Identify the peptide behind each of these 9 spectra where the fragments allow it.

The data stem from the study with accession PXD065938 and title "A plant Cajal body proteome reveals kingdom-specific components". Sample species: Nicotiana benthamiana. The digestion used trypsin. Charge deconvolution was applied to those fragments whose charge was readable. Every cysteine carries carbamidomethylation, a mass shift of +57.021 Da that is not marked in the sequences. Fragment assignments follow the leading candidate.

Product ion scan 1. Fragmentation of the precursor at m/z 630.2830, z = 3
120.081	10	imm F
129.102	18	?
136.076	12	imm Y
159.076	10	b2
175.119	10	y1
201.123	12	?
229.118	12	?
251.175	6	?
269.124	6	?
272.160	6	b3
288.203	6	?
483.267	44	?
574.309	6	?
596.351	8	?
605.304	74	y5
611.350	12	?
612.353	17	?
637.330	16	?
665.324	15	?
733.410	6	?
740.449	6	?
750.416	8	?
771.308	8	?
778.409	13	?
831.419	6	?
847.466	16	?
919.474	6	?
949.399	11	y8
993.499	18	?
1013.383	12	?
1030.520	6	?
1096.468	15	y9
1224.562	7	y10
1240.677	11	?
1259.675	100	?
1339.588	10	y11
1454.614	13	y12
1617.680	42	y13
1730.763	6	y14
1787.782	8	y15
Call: TGIYDDKFNDDPGFER
Confidence: very strong, 99%
Calculated monoisotopic mass: 1887.8275 Da | Mass error: -0.2 ppm | Cleavages seen: 10 of 15 | Order taken from the database: N9-D11, P12-E15

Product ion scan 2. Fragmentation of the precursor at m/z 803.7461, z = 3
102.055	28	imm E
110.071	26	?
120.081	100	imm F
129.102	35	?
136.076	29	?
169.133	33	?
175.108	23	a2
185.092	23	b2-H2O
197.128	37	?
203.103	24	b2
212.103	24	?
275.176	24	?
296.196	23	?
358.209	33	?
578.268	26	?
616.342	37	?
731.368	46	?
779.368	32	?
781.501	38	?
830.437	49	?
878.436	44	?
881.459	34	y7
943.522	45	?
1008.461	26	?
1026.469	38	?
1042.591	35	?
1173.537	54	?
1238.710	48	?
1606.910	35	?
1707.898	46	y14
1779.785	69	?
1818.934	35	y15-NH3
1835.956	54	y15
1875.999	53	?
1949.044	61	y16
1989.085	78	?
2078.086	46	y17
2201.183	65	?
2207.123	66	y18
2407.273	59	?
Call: TTEELQEEIVDLKGELFM(ox)LR
Confidence: strong, 90%
Calculated monoisotopic mass: 2408.2145 Da | Mass error: +0.8 ppm | Cleavages seen: 6 of 19 | Order taken from the database: E7-K13, G14-R20

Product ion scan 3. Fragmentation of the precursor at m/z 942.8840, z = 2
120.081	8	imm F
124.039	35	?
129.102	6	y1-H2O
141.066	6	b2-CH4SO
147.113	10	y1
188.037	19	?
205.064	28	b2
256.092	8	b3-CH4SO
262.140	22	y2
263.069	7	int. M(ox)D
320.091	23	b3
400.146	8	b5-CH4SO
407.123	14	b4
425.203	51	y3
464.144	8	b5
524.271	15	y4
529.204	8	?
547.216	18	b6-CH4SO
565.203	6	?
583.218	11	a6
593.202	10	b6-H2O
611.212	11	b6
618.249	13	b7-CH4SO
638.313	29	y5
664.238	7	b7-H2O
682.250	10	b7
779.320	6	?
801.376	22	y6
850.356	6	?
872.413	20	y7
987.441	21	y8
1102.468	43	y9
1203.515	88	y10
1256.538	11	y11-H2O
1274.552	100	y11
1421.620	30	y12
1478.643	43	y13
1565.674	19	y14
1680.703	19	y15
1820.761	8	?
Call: GM(ox)DSGFATDDAYNVYDK
Confidence: very strong, 99%
Calculated monoisotopic mass: 1883.7520 Da | Mass error: +0.8 ppm | Cleavages seen: 15 of 16 | Order taken from the database: G1-M2

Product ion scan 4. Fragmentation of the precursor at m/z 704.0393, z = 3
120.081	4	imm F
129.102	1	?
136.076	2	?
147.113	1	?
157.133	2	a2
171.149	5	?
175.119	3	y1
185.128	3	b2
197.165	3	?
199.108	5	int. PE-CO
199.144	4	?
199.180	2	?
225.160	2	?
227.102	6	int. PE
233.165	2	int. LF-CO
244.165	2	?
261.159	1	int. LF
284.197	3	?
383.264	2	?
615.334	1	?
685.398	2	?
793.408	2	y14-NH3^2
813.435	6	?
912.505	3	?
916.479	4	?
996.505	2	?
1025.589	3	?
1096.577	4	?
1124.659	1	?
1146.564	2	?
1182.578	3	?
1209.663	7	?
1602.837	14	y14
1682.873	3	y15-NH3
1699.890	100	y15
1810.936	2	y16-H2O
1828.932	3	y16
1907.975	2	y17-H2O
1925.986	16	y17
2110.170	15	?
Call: IAPEPPNRPPSGSLFLFDR
Confidence: strong, 90%
Calculated monoisotopic mass: 2109.1007 Da | Mass error: -2.2 ppm | Cleavages seen: 5 of 18 | Order taken from the database: I1-A2, P6-D18

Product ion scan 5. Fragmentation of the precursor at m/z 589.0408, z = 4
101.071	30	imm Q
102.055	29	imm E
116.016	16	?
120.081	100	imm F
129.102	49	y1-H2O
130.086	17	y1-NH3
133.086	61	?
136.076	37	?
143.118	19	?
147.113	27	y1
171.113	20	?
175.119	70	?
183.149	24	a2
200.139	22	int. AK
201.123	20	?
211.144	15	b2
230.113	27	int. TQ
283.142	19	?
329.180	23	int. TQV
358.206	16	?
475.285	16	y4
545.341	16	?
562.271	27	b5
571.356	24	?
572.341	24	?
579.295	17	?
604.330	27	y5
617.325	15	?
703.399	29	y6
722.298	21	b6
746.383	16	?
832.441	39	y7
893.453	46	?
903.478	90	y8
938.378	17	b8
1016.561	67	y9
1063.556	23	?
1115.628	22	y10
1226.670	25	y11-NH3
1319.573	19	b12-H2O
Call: LPM(ox)FGCTDATQVLAEVEEAKK
Confidence: very strong, 99%
Calculated monoisotopic mass: 2352.1341 Da | Mass error: -0.0 ppm | Cleavages seen: 12 of 20 | Order taken from the database: L1-P2, M3-G5, T7-D8, A9-Q11, E18-K20

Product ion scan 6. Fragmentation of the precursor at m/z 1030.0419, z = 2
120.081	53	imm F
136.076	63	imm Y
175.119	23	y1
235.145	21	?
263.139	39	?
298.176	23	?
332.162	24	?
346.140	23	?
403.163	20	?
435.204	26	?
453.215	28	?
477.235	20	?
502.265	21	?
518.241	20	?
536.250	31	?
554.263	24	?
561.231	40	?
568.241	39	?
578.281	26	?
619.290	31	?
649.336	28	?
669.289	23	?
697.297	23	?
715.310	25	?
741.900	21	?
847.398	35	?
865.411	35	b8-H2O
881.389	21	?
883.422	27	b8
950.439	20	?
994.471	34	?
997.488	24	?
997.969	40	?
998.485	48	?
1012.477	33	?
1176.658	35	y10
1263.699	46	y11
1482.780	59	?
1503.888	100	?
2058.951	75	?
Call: ALYDLGYSPTDIITTLFR
Confidence: weak, 60%

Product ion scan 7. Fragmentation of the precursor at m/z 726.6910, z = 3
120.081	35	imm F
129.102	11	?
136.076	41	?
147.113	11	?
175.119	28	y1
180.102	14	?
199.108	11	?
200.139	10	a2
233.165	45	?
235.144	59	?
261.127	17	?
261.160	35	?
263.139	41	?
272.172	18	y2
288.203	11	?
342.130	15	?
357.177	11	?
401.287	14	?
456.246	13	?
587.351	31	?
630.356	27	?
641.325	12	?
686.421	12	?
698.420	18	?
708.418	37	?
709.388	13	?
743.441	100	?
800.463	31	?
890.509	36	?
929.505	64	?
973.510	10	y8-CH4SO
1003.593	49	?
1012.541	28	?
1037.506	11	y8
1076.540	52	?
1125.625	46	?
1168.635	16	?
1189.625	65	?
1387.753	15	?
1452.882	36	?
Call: NIM(ox)SEPSPGVLTFEM(ox)LQPR
Confidence: weak, 60%

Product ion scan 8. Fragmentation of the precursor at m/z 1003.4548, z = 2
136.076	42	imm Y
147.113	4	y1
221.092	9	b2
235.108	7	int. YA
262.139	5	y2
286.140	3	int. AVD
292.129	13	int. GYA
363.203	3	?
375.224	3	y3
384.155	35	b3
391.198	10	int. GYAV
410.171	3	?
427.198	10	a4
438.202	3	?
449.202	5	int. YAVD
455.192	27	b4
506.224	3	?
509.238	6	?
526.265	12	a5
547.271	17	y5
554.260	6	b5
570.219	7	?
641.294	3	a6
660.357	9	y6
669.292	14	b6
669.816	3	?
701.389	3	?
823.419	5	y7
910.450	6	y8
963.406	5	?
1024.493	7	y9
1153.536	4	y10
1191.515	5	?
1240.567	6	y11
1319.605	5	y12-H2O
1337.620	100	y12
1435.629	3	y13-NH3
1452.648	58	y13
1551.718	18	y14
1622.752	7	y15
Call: YGYAVDPSENSYIGDLDK
Confidence: very strong, 99%
Calculated monoisotopic mass: 2004.8953 Da | Mass error: -0.1 ppm | Cleavages seen: 15 of 17 | Order taken from the database: Y1-G2, G14-D15

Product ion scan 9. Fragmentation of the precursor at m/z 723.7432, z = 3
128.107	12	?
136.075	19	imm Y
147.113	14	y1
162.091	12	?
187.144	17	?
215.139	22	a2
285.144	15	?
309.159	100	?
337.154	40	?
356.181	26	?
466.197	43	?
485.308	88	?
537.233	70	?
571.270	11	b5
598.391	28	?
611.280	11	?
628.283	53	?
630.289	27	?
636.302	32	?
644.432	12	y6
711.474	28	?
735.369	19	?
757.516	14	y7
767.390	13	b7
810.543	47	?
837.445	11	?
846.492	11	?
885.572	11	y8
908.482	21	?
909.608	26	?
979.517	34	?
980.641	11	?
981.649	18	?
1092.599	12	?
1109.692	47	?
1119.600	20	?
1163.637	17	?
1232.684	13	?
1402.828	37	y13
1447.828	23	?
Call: LEVNDPVPSGLYQLTALLVK
Confidence: strong, 90%
Calculated monoisotopic mass: 2168.2093 Da | Mass error: -0.7 ppm | Cleavages seen: 6 of 19 | Order taken from the database: L1-D5, P6-V7, P8-Y12, T15-V19